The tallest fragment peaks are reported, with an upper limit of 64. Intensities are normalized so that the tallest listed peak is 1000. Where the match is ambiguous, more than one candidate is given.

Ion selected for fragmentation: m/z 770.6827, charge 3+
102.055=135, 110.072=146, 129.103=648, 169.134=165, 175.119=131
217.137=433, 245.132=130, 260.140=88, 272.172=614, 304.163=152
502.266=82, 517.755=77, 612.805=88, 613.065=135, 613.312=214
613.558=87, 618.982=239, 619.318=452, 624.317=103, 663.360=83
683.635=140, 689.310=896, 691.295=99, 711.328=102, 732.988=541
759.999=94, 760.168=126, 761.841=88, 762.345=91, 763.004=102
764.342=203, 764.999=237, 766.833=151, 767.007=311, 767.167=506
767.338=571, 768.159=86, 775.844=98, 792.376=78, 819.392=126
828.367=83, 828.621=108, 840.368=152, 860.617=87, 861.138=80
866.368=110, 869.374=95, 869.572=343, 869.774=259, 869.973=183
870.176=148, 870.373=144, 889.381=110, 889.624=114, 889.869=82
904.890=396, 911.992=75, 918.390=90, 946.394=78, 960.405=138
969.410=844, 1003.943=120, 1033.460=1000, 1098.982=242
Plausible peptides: {"IMKEEEEEEESKKEEEER": "near certain, 99%"}
PTMs: none | Chemical formula: C93H152N24O42S | Calculated monoisotopic mass: 2309.0217 Da | Share of listed intensity explained: 49% | Cleavages seen: 12 of 17 | Order not fixed by the main ion series: S11-K12
Fragment matches: 175.119 y1, 304.163 y2, 691.295 y5, 819.392 y6, 517.755 y8 2+, 711.328 y11 2+, 775.844 y12 2+, 840.368 y13 2+, 904.890 y14 2+, 969.410 y15 2+, 1033.460 y16 2+, 689.310 y16 3+, 1098.982 y17 2+, 732.988 y17 3+, 245.132 b2, 502.266 b4, 1003.943 b16 2+, 766.833 y12-H2O 2+, 767.338 y12-NH3 2+, 960.405 y15-H2O 2+, 217.137 a2, 764.999 parent-NH3 3+, 102.055 imm. E

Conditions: Sample details: material: tempeh; extract: SDS lysate, S-Trap tryptic peptides. The enzyme used for digestion was trypsin. Instrument: Orbitrap Exploris 480; fragmentation: HCD.